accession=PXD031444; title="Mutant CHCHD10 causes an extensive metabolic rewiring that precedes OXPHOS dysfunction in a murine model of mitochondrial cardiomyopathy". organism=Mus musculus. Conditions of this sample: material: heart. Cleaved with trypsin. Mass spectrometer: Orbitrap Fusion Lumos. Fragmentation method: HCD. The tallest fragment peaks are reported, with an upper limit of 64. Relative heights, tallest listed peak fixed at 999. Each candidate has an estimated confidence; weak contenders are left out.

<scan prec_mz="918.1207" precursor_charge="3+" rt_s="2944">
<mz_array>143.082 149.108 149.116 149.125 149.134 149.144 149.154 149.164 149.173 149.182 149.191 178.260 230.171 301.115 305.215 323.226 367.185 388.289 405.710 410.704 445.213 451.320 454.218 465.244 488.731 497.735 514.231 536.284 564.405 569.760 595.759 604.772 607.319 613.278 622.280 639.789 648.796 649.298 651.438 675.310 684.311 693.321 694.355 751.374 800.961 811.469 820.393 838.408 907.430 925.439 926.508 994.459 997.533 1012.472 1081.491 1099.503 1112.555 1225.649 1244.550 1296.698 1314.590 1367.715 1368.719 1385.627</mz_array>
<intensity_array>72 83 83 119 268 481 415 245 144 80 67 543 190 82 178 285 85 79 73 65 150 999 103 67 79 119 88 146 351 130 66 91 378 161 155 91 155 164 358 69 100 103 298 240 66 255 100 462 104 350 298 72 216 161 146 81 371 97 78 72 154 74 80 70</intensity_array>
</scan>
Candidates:
1. [TMTpro]-C[Carbamidomethyl]AASGSSSSGSAAAALDADC[Carbamidomethyl]SLK[TMTpro] (confidence 99%)
Mods: a TMTpro tag on the N-terminus, carbamidomethylation on C1, carbamidomethylation on C20 and a TMTpro tag on K23
Formula: C98[13C]14H188N28[15N]4O43S2
Calculated mass: 2751.3301 Da
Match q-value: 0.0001
Observed mass: 2751.340 Da
Stretches of unproven order: G10-A12
Peak labels: 451.320: y1; 838.408: b6; 607.319: b3; 1112.555: y7; 651.438: y3; 564.405: y2; 925.439: b7; 694.355: b4; 926.508: y5; 811.469: y4; 751.374: b5; 997.533: y6; 305.215: cleaved tag; 1012.472: b8; 1314.590: b12; 536.284: b2; 1081.491: b9-H2O; 907.430: b7-H2O; 820.393: b6-H2O; 1225.649: y8; 1099.503: b9; 1368.719: y10 iso1; 1367.715: y10; 1296.698: y9; 143.082: int(AA); 994.459: b8-H2O; 1385.627: b13; 465.244: b1